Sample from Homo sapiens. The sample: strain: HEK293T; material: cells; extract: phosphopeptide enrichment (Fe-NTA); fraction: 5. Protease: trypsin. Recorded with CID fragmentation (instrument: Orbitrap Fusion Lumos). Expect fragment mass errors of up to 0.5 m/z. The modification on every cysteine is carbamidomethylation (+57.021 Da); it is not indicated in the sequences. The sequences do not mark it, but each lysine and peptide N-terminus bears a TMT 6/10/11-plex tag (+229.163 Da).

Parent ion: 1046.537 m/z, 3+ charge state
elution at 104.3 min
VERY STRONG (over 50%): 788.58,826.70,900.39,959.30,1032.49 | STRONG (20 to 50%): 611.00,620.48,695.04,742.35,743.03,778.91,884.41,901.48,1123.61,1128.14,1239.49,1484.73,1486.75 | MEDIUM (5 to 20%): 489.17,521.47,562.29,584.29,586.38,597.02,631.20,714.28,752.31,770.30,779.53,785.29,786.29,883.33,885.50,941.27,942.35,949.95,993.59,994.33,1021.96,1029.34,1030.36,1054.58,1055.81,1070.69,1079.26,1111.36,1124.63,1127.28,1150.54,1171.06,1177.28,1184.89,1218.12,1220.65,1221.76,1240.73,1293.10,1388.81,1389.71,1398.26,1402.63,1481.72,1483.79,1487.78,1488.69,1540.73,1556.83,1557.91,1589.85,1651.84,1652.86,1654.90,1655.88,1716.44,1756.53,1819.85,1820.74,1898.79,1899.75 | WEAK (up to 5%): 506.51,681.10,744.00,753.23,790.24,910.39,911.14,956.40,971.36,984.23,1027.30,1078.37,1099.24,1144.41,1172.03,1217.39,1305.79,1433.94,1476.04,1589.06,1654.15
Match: EVAGGAAVGLS[Phospho]PPAPAPFPLEPGDAATAAAR (firm)
Cleavages seen: 15 of 30; Protein match: Homeobox protein SIX4 (SIX4, Q9UIU6); Neutral mass: 3136.589 Da; Stretches of unproven order: E1-G4, G5-A6, P13-A14, P15-A16, P17-F18, P19-L20, P22-D24, T27-R31
Peak annotations: 489.17 = y5, 631.20 = y7, 900.39 = y10, 1029.34 = y11, 1239.49 = y13, 620.48 = y13 2+, 1483.79 = y15, 742.35 = y15 2+, 1651.84 = y17, 826.70 = y17 2+, 1819.85 = y19, 910.39 = y19 2+, 959.30 = y20 2+, 1099.24 = y22 2+, 1177.28 = y24 2+, 586.38 = b4, 714.28 = b6, 884.41 = b8, 1054.58 = b10, 1486.75 = b14, 1654.90 = b16, 1898.79 = b18, 883.33 = y10-NH3, 993.59 = y21-H3PO4 2+, 1123.61 = b11-H3PO4, 1220.65 = b12-H3PO4, 1388.81 = b14-H3PO4, 1556.83 = b16-H3PO4, 778.91 = b16-H3PO4 2+, 1070.69 = b21-H3PO4 2+, 785.29 = b7 or y9-H2O, 941.27 = b9 or b18-H2O 2+, 885.50 = b8 iso1, 901.48 = y10 iso1, 1030.36 = y11 iso1, 1124.63 = b11-H3PO4 iso1, 1389.71 = b14-H3PO4 iso1, 1487.78 = b14 iso1, 1557.91 = b16-H3PO4 iso1, 1652.86 = y17 iso1, 1655.88 = b16 iso1, 1899.75 = b18 iso1